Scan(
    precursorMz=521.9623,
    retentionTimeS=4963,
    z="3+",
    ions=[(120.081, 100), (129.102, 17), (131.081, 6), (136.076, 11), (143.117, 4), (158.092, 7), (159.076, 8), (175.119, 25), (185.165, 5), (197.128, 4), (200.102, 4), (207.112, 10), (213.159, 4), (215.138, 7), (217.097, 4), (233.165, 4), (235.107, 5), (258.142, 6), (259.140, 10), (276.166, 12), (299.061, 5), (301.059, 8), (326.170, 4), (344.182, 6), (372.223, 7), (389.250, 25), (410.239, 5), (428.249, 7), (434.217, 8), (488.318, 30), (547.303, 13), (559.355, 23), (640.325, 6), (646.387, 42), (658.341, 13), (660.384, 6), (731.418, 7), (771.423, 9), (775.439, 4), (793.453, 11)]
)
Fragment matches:
120.08  imm. F
158.09  y1-NH3
159.08  a2
175.12  y1
185.17  internal-VL-CO
197.13  internal-LT-H2O
207.11  internal-FS-CO
213.16  internal-VL
215.14  internal-LT
217.10  internal-FS-H2O
235.11  internal-FS
258.14  internal-SAV
259.14  y2-NH3
276.17  y2
326.17  internal-LTE-H2O
344.18  internal-LTE
372.22  y3-NH3
389.25  y3
410.24  b4-H2O
428.25  b4
488.32  y4
559.36  y5
640.33  b6-H2O
646.39  y6
658.34  b6
771.42  b7
775.44  y7-H2O
793.45  y7
Proposed peptide: DAKLTELFSAVLTR
Assignment confidence: near certain
PTMs: none
Chemical formula: C70H118N18O22
Calculated mass: 1562.8668 Da
Precursor mass error: -1.1 ppm
Explained intensity: 81%
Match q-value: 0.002
Neutral mass: 1562.865 Da
Specificity: one end was not made by the enzyme
Order not fixed by the main ion series: D1-L4, T5-E6

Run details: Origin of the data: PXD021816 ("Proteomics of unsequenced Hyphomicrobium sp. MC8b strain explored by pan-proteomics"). The sample analysed here came from Hyphomicrobium sp. MC8b. Peptides were generated by digestion with trypsin. Acquisition was done on Q Exactive HF.